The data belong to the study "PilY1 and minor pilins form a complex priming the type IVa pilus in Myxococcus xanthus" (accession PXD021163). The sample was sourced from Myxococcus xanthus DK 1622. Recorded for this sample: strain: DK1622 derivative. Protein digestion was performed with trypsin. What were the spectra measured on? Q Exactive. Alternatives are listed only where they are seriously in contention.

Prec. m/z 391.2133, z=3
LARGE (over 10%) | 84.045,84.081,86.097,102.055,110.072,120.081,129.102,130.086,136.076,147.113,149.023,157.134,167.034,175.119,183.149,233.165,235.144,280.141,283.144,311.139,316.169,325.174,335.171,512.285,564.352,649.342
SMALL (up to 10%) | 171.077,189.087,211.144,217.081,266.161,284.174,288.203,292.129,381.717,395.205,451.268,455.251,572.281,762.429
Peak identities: 147.113 (y1 +K); 284.174 (y2 +H); 512.285 (y4 +VE); 649.342 (y5 +H); 325.174 (y5^2); 762.429 (y6 +L); 381.717 (y6^2); 455.251 (y7^2 +F); 129.102 (y1-H2O); 130.086 (y1-NH3); 266.161 (y2-H2O); 395.205 (y3-H2O); 316.169 (y5-H2O^2); 235.144 (a2); 283.144 (internal YF-CO); 311.139 (internal YF); 84.045 (imm. E-H2O); 84.081 (imm. K-NH3); 86.097 (imm. L/I); 102.055 (imm. E); 110.072 (imm. H); 120.081 (imm. F); 136.076 (imm. Y)
Proposed sequence: VYFLHVEHK [confident]
Mods: none | Calculated monoisotopic mass: 1170.6186 Da | Share of listed intensity explained: 65% | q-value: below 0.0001 | Neutral mass: 1170.618 Da | Order not shown by the fragments: V1-Y2, V6-E7